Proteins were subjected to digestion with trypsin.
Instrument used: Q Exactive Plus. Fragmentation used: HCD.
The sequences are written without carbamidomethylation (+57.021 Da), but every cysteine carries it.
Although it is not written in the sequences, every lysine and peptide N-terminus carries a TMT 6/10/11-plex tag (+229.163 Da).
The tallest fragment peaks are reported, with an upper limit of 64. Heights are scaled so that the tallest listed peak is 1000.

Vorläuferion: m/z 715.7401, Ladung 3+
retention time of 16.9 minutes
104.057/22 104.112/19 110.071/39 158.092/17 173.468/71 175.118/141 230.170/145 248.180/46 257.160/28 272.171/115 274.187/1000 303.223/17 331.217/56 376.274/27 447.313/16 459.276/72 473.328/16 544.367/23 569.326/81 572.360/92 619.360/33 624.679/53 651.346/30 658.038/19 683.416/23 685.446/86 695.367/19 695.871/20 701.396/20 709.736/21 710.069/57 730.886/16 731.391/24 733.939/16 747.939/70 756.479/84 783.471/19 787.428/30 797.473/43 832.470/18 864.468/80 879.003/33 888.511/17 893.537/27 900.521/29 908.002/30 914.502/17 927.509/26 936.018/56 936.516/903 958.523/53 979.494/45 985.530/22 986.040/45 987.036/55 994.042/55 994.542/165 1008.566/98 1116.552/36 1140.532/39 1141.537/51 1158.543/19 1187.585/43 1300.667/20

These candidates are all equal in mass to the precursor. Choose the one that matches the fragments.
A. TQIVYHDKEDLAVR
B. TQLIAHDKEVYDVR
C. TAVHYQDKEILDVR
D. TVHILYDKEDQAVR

Option B. Matches (b and y ions) = 9 for A, 21 for B, 8 for C and 6 for D.

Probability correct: 99%
Marked peaks: y1 175.118 | y2 274.187 | y5 651.346 | y7^2 569.326 | y9^2 695.367 | y10^2 730.886 | y11^2 787.428 | y13^2 908.002 | b1 331.217 | b2 459.276 | b3 572.360 | b4 685.446 | b5 756.479 | b6 893.537 | b7 1008.566 | b8^2 683.416 | b9^2 747.939 | b10^2 797.473 | b11^2 879.003 | b12^2 936.516 | b13^2 986.040 | y1-NH3 158.092 | y2-NH3 257.160 | b12-H2O^2 927.509 | a1 303.223 | a3 544.367 | prec-H2O^3 709.736 | prec-NH3^3 710.069 | immonium H 110.071 | whole tag 230.170 | y9^2 isotope 695.871 | y10^2 isotope 731.391